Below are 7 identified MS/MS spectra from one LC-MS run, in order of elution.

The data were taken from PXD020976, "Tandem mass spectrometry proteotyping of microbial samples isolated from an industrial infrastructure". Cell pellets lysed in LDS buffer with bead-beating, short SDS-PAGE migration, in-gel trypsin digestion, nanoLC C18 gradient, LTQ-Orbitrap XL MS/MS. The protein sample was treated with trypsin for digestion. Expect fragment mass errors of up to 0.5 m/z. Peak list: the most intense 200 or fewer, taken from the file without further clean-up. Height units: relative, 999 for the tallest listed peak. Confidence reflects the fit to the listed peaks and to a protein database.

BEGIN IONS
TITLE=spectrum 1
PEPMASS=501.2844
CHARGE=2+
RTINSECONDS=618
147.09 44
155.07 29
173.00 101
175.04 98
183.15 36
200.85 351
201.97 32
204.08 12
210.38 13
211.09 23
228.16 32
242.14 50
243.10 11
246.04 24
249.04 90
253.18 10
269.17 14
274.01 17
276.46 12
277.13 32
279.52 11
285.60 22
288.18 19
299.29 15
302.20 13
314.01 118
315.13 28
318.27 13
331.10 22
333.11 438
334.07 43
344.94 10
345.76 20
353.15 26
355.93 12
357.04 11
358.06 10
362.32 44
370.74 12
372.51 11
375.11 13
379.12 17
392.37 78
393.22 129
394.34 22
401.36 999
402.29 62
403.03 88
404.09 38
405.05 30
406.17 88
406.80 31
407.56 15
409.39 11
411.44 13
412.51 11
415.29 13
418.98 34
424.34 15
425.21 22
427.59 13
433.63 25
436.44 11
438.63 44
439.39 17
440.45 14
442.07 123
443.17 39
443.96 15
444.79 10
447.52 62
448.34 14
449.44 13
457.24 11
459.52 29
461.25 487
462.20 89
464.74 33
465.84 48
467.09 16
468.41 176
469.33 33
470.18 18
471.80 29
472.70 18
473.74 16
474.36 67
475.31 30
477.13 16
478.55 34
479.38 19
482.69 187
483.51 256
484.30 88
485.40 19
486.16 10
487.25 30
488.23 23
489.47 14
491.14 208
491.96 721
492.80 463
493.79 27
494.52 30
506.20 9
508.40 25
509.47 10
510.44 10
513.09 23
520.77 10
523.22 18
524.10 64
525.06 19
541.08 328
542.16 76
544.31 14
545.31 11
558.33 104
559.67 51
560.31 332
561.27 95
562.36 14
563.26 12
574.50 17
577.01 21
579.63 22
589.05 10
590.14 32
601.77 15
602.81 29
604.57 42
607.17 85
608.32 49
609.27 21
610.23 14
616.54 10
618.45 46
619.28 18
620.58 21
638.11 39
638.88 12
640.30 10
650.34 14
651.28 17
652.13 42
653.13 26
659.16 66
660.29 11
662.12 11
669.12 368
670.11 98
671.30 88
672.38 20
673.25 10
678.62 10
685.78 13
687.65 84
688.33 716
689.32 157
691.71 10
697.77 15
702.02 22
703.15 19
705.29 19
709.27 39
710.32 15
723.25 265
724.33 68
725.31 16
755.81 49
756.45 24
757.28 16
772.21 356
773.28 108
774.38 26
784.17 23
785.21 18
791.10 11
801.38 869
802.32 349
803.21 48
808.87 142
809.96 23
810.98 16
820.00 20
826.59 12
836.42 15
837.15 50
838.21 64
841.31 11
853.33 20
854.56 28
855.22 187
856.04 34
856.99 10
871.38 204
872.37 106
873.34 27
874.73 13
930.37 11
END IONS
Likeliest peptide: AEIQVQSVK, almost certain
Observed mass: 1000.554 Da
Ions assigned: 147.09 is y(1)+; 246.04 is y(2)+; 333.11 is y(3)+; 461.25 is y(4)+; 560.31 is y(5)+; 688.33 is y(6)+; 801.38 is y(7)+; 401.36 is y(7)++; 200.85 is b(2)+; 314.01 is b(3)+; 442.07 is b(4)+; 541.08 is b(5)+; 669.12 is b(6)+; 855.22 is b(8)+; 524.10 is b(5)-NH3+; 173.00 is a(2)+; 491.96 is p-H2O++; 462.20 is y(4)+ isotope; 525.06 is b(5)-NH3+ isotope; 561.27 is y(5)+ isotope; 670.11 is b(6)+ isotope; 689.32 is y(6)+ isotope; 802.32 is y(7)+ isotope; 856.04 is b(8)+ isotope

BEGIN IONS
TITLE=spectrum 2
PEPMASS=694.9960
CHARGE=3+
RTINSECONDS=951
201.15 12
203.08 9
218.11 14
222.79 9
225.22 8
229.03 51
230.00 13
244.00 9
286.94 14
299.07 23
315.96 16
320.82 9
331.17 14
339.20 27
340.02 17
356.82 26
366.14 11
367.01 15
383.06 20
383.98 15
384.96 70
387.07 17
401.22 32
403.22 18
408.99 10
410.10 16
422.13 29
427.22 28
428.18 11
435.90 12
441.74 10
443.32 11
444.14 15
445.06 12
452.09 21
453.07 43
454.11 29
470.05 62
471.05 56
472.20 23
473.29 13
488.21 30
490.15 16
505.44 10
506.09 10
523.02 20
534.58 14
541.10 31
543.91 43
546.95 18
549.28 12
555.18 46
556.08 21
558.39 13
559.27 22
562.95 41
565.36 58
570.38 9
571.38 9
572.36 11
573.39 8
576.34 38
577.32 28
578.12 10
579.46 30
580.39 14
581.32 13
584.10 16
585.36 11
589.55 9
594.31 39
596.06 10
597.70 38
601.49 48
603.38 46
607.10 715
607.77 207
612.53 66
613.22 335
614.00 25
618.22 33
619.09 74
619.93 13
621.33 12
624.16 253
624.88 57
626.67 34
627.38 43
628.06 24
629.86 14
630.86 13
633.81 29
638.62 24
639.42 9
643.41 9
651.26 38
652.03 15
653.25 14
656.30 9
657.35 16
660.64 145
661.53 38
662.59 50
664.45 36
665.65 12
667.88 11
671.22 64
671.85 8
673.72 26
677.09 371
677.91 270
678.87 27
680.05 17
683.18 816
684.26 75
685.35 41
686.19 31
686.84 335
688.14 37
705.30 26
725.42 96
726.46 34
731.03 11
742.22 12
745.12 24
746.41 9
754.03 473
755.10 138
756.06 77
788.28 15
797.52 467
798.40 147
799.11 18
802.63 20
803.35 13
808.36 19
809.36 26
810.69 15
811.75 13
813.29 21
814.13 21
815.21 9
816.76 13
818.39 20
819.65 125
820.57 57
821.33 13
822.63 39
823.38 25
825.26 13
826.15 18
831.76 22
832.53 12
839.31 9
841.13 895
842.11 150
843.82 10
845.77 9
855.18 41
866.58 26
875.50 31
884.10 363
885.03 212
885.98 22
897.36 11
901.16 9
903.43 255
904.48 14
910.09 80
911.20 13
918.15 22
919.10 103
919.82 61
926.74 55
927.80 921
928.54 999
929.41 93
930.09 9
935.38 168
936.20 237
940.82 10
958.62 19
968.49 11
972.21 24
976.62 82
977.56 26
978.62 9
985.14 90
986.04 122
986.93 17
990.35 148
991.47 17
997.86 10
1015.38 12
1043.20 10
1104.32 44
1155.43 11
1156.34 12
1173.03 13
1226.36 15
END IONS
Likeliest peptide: LDSSSSGEYAQDVANDIRR, almost certain
Observed mass: 2081.966 Da
Ions assigned: 660.64 is y(11)++; 725.42 is y(12)++; 754.03 is y(13)++; 797.52 is y(14)++; 841.13 is y(15)++; 884.10 is y(16)++; 927.80 is y(17)++; 229.03 is b(2)+; 919.10 is y(17)-H2O++; 976.62 is y(18)-H2O++

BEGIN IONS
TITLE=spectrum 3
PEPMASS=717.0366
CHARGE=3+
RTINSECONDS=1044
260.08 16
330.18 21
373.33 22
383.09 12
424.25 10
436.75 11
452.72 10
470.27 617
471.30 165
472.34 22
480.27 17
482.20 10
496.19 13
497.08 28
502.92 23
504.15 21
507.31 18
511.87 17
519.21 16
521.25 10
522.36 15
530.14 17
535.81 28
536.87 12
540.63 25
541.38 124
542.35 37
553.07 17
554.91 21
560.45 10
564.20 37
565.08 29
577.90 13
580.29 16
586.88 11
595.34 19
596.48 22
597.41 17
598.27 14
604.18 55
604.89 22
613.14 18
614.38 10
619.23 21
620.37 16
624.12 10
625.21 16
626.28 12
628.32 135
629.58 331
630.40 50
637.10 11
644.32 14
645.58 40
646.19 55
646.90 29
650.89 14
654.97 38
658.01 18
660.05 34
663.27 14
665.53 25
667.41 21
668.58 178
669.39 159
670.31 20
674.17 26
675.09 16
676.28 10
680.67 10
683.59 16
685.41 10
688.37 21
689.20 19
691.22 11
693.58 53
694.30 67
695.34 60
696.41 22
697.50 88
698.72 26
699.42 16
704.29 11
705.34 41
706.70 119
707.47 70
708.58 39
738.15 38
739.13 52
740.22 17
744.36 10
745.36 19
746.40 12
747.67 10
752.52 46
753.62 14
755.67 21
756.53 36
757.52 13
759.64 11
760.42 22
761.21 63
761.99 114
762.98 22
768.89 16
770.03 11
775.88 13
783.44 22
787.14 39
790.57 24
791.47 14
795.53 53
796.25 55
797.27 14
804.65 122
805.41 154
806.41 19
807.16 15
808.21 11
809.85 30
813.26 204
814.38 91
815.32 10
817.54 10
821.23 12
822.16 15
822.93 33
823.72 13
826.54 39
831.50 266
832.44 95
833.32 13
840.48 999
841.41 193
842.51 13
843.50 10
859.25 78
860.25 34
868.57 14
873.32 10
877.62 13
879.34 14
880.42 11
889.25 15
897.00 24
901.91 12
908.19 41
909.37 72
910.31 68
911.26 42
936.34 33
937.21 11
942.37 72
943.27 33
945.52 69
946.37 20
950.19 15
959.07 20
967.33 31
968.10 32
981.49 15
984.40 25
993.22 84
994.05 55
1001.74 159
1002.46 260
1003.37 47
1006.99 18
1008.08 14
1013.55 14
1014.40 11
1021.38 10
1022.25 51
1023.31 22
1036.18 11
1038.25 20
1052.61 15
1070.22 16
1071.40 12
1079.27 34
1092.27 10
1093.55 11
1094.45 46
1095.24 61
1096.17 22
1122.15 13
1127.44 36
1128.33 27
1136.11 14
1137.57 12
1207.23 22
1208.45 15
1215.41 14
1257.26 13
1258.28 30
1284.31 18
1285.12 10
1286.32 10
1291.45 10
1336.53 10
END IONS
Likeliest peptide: SKNPDAVFYGGAEGQSAPLLK, almost certain
Observed mass: 2148.088 Da
Ions assigned: 470.27 is y(4)+; 541.38 is y(5)+; 628.32 is y(6)+; 813.26 is y(8)+; 942.37 is y(9)+; 535.81 is y(11)++; 1127.44 is y(12)+; 330.18 is b(3)+; 859.25 is b(8)+; 1079.27 is b(10)+; 668.58 is b(13)++; 697.50 is b(14)++; 840.48 is b(17)++; 1002.46 is b(20)++; 831.50 is b(17)-H2O++; 804.65 is y(16)++ or b(16)++; 471.30 is y(4)+ isotope; 814.38 is y(8)+ isotope; 860.25 is b(8)+ isotope; 943.27 is y(9)+ isotope; 1128.33 is y(12)+ isotope

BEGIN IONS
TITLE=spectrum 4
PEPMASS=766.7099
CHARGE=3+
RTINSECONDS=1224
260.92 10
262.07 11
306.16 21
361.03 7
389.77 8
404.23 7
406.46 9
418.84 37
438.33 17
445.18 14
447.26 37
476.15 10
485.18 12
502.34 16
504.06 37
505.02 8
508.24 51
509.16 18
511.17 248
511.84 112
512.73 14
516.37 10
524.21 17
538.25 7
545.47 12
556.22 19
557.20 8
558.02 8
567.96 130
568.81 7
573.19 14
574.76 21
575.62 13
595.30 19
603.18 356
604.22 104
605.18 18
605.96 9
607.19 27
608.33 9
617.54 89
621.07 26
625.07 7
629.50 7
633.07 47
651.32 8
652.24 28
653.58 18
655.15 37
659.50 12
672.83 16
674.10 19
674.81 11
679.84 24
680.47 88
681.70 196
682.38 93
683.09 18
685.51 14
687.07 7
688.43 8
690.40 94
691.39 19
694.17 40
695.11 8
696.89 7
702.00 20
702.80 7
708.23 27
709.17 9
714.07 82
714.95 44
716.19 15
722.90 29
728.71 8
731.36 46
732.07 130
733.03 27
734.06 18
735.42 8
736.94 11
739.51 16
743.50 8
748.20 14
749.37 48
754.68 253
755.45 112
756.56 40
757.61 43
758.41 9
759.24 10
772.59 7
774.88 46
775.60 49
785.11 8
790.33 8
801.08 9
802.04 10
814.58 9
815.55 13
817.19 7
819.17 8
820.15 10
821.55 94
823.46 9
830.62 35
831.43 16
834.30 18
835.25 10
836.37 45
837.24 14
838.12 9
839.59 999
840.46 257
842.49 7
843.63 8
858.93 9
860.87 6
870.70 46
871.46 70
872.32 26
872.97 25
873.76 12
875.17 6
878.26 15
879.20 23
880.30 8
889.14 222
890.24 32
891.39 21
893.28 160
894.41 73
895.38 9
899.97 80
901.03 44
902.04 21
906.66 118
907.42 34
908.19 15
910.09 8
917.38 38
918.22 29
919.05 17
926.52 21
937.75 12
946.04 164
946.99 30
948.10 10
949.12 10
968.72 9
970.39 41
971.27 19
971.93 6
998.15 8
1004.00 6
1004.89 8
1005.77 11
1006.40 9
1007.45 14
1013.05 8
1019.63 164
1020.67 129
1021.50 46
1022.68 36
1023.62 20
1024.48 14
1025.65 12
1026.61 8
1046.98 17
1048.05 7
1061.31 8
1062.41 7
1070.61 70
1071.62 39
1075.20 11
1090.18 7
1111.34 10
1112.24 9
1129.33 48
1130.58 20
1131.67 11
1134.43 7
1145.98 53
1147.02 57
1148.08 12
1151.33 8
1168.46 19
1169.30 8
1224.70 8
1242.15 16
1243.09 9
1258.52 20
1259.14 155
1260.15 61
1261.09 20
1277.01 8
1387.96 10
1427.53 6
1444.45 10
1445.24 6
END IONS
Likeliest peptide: EMFNVESVEVIKGPSGAYEGR, almost certain
Observed mass: 2297.108 Da
Ions assigned: 652.24 is y(6)+; 836.37 is y(8)+; 893.28 is y(9)+; 567.96 is y(11)++; 617.54 is y(12)++; 681.70 is y(13)++; 731.36 is y(14)++; 774.88 is y(15)++; 839.59 is y(16)++; 889.14 is y(17)++; 946.04 is y(18)++; 1019.63 is y(19)++; 732.07 is b(13)++; 603.18 is b(5)-H2O+; 511.17 is y(10)++ or y(15)-H2O+++; 604.22 is b(5)-H2O+ isotope; 837.24 is y(8)+ isotope; 894.41 is y(9)+ isotope

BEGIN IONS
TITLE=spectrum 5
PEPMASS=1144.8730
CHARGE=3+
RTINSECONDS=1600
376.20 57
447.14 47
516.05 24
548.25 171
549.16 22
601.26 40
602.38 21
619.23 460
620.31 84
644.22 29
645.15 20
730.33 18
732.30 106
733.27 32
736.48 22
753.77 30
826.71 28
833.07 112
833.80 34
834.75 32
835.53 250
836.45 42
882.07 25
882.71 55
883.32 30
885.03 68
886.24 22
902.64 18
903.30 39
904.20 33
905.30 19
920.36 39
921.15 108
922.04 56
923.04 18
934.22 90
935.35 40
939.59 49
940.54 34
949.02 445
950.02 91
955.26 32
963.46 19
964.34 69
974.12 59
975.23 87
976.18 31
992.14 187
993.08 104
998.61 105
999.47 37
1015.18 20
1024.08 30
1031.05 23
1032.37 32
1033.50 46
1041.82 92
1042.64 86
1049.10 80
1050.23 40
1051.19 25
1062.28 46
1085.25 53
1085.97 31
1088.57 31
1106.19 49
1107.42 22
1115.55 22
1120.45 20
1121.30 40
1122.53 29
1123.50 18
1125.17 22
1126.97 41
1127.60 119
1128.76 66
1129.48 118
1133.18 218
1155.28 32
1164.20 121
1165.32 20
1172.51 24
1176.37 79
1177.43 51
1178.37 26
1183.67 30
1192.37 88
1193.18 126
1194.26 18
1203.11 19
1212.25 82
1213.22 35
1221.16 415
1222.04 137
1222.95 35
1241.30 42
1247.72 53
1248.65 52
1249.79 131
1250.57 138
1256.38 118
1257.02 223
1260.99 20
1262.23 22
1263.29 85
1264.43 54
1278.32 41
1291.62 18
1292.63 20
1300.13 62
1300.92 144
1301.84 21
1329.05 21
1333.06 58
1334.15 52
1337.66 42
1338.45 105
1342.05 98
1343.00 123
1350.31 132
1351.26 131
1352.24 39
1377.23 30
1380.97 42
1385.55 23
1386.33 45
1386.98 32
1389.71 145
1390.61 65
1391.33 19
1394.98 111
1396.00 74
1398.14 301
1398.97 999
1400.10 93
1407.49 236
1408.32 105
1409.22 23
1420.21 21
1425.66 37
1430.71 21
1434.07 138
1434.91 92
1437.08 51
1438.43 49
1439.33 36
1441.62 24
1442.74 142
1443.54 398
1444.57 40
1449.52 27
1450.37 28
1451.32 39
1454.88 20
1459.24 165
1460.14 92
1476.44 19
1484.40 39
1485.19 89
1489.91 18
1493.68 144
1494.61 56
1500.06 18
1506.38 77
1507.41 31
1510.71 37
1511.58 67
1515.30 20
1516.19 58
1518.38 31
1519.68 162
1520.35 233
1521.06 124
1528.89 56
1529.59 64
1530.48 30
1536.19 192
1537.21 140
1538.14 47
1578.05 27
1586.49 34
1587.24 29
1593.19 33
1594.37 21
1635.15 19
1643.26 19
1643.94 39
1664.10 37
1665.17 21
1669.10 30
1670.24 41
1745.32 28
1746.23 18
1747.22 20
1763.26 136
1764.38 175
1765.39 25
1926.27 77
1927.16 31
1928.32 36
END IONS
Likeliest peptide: EWSLGANYAGGPFSVGAVYDQSNQTTIATADNK, almost certain
Observed mass: 3431.597 Da
Ions assigned: 376.20 is y(3)+; 447.14 is y(4)+; 548.25 is y(5)+; 619.23 is y(6)+; 732.30 is y(7)+; 934.22 is y(9)+; 835.53 is y(15)++; 949.02 is y(18)++; 998.61 is y(19)++; 1041.82 is y(20)++; 1164.20 is y(22)++; 1192.37 is y(23)++; 1221.16 is y(24)++; 1257.02 is y(25)++; 1338.45 is y(26)++; 1394.98 is y(27)++; 1459.24 is y(29)++; 644.22 is b(6)+; 833.07 is b(17)++; 1129.48 is b(22)++; 1300.92 is b(25)++; 1407.49 is b(27)++; 1443.54 is b(28)++; 1493.68 is b(29)++; 1212.25 is y(24)-H2O++; 1519.68 is b(15)-NH3+; 1342.05 is b(26)-H2O++; 1398.97 is b(27)-H2O++; 1520.35 is b(30)-H2O++; 549.16 is y(5)+ isotope; 620.31 is y(6)+ isotope; 733.27 is y(7)+ isotope; 935.35 is y(9)+ isotope

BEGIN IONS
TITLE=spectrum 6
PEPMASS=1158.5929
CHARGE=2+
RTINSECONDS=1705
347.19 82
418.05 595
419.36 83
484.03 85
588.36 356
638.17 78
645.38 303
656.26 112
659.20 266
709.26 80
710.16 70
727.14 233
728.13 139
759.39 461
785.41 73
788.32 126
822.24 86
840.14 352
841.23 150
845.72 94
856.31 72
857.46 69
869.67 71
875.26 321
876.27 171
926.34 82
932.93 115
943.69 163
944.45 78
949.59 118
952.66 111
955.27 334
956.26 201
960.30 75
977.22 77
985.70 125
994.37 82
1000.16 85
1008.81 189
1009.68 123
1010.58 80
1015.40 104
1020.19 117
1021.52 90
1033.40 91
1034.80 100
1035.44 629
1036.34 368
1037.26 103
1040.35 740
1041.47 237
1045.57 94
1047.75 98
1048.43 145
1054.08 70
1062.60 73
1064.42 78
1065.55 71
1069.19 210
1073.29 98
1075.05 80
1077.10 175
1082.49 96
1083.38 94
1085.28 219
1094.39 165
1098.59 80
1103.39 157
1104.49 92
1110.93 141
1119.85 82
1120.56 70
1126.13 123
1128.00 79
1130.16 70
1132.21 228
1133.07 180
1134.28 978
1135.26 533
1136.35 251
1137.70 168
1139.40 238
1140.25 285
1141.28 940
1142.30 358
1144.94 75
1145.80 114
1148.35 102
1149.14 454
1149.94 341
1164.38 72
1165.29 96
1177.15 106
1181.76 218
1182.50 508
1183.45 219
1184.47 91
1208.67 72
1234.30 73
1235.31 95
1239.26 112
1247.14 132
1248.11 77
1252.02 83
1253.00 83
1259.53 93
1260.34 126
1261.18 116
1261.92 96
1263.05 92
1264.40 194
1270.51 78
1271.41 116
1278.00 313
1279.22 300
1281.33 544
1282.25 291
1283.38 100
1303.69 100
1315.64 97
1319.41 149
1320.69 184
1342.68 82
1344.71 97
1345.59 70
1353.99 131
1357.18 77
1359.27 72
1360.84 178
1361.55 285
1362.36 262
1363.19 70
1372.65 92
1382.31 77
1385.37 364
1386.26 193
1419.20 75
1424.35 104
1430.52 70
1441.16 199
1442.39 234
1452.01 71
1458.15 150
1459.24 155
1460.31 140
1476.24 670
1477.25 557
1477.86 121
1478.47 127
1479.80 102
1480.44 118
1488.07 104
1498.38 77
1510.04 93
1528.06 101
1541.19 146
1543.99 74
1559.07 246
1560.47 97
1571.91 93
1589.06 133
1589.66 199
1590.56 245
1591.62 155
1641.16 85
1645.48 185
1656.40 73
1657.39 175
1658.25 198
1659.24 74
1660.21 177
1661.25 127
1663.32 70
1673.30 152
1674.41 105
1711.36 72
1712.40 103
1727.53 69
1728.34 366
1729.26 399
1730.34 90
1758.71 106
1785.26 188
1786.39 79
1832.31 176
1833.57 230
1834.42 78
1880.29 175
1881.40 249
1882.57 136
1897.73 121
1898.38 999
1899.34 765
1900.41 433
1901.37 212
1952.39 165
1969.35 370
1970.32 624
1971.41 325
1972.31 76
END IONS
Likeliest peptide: VAELAGDAIDNIVC[Carbamidomethyl]SEAGLALSK, almost certain
Observed mass: 2315.171 Da
Ions assigned: 347.19 is y(3)+; 418.05 is y(4)+; 588.36 is y(6)+; 659.20 is y(7)+; 788.32 is y(8)+; 875.26 is y(9)+; 1035.44 is y(10)+; 1134.28 is y(11)+; 1361.55 is y(13)+; 1589.66 is y(15)+; 484.03 is b(5)+; 656.26 is b(7)+; 727.14 is b(8)+; 840.14 is b(9)+; 955.27 is b(10)+; 1182.50 is b(12)+; 1281.33 is b(13)+; 1064.42 is y(21)-H2O++; 638.17 is b(7)-H2O+; 709.26 is b(8)-H2O+; 822.24 is b(9)-H2O+; 1164.38 is b(12)-H2O+; 1264.40 is b(13)-NH3+; 1149.14 is p-H2O++; 728.13 is b(8)+ isotope; 841.23 is b(9)+ isotope; 876.27 is y(9)+ isotope; 956.26 is b(10)+ isotope; 1036.34 is y(10)+ isotope; 1135.26 is y(11)+ isotope; 1183.45 is b(12)+ isotope; 1282.25 is b(13)+ isotope; 1362.36 is y(13)+ isotope; 1590.56 is y(15)+ isotope

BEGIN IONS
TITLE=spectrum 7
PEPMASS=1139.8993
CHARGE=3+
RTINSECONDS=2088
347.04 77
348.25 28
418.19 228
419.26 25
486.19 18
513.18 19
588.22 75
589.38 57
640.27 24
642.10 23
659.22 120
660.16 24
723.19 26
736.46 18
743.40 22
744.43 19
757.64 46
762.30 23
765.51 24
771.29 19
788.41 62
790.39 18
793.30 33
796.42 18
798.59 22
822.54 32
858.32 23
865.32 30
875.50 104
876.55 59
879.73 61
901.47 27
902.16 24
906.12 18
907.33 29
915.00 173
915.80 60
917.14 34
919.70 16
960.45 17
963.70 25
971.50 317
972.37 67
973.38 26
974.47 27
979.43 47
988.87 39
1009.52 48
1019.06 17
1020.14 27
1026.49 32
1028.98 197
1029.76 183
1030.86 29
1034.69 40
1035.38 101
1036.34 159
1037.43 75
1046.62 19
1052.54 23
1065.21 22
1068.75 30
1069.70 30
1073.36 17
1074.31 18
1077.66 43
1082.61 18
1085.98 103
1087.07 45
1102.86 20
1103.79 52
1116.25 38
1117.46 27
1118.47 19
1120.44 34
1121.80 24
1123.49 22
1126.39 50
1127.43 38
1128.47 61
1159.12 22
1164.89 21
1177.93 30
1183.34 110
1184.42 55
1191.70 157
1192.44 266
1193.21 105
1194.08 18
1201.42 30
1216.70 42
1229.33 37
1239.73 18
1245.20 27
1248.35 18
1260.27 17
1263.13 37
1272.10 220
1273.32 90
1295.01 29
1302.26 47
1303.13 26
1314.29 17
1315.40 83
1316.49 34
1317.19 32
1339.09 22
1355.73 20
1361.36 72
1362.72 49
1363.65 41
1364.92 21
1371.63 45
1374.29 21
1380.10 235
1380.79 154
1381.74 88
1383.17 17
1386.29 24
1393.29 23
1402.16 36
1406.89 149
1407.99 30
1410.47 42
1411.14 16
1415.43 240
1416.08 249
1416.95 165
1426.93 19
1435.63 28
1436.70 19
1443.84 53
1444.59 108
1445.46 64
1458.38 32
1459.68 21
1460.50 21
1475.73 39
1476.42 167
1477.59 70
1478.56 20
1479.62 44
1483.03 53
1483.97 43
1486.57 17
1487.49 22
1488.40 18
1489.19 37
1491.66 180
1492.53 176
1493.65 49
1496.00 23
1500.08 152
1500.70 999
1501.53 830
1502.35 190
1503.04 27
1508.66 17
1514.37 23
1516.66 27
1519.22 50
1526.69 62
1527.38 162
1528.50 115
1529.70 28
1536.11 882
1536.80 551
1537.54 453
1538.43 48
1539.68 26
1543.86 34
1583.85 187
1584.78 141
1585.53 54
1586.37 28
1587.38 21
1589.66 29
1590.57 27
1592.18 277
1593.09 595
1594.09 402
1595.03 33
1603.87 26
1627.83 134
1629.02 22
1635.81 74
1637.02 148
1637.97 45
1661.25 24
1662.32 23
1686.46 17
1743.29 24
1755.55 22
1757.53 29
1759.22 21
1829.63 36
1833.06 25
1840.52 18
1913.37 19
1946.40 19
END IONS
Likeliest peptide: IVGGDGVC[Carbamidomethyl]TDKVAELAGDAIDNIVC[Carbamidomethyl]SEAGLALSK, almost certain
Observed mass: 3416.676 Da
Ions assigned: 418.19 is y(4)+; 659.22 is y(7)+; 788.41 is y(8)+; 875.50 is y(9)+; 1035.38 is y(10)+; 974.47 is b(10)+; 915.00 is b(19)++; 971.50 is b(20)++; 1028.98 is b(21)++; 1085.98 is b(22)++; 1192.44 is b(24)++; 1272.10 is b(25)++; 1315.40 is b(26)++; 1380.10 is b(27)++; 1416.08 is b(28)++; 1444.59 is b(29)++; 1500.70 is b(30)++; 1536.11 is b(31)++; 1593.09 is b(32)++; 1537.54 is y(30)-H2O++; 1406.89 is b(28)-H2O++; 1491.66 is b(30)-H2O++; 1527.38 is b(31)-H2O++; 1583.85 is b(32)-H2O++; 419.26 is y(4)+ isotope; 660.16 is y(7)+ isotope; 876.55 is y(9)+ isotope